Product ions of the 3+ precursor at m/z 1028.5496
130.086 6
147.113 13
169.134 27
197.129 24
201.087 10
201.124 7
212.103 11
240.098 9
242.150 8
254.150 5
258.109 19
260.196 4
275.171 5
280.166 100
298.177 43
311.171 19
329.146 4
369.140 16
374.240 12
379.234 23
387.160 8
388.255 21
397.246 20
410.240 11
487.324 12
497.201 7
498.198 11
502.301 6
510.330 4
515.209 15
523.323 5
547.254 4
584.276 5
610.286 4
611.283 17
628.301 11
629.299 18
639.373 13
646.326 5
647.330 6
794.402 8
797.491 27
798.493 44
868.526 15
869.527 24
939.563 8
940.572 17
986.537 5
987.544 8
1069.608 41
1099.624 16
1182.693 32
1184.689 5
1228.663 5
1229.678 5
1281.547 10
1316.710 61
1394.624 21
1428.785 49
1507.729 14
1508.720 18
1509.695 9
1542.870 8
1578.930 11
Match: unidentified
Measured neutral mass: 3082.627 Da

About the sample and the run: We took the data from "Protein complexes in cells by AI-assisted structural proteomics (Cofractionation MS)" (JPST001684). The sample was sourced from Bacillus subtilis subsp. subtilis str. 168. The proteins were cleaved with trypsin. Instrument | Q Exactive.